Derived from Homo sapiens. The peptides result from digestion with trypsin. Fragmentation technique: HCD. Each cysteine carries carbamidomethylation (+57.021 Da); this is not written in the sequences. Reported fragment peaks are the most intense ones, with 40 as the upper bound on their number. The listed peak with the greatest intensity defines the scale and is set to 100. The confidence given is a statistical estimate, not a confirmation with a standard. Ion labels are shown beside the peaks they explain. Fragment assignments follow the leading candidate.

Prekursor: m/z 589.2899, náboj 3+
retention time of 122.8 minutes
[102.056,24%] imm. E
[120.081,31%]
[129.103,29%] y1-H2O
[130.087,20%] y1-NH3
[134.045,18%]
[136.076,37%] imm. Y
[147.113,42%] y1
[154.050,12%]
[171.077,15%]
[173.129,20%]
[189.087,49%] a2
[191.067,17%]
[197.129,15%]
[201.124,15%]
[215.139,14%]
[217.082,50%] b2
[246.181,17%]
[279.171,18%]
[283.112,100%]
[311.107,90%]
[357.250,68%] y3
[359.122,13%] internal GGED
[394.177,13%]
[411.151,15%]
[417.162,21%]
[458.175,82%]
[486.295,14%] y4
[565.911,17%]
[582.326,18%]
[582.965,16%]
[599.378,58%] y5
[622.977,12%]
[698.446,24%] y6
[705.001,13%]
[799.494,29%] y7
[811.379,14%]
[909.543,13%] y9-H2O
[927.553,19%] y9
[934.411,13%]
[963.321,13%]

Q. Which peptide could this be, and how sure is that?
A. SEGGEDYTGATVIEPLK
Match probability: 0.99

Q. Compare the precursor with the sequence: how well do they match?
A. Taking 589.2879 as the calculated m/z, the error equals +3.4 ppm.